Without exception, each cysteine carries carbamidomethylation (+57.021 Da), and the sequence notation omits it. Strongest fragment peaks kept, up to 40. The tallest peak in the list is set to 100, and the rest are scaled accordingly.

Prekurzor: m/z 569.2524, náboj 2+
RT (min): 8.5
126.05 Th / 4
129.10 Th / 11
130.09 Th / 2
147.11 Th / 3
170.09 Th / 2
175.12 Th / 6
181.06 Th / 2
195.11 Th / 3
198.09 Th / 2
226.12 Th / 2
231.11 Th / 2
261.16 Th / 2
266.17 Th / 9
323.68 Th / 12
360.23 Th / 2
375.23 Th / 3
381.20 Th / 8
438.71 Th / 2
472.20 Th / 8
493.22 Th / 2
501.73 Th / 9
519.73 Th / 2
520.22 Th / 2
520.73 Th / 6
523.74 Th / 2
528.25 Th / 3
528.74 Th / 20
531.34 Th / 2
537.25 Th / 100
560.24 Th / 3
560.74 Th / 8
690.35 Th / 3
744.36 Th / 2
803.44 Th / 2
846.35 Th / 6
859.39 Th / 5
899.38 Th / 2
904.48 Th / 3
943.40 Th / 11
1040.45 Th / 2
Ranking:
#1 NM[+15.9949]DDDRLSR (confidence 0.99)
PTMs: oxidation on M2; Calculated monoisotopic mass: 1136.4880 Da; Error: +1.9 ppm; Share of listed intensity explained: 59%; Cleavages seen: 6 of 8; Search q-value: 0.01; Protein match: Eukaryotic translation initiation factor 3 subunit A (EIF3A, Q14152); Protein's organism: Homo sapiens; Precursor neutral mass: 1136.490 Da
Peaks accounted for: 537.25 is precursor-CH4SO^2, 323.68 is y5^2, 266.17 is y4^2, 381.20 is y6^2, 560.74 is precursor-NH3^2, 175.12 is y1, 859.39 is y7-NH3, 560.24 is precursor-H2O^2, 375.23 is y3, 531.34 is y4, 744.36 is y6-NH3, 438.71 is y7^2, 899.38 is b8-CH4SO, 198.09 is b2-CH4SO

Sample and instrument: Species sampled: Homo sapiens. For digestion, trypsin was used. How were the spectra acquired? On Q Exactive, using HCD.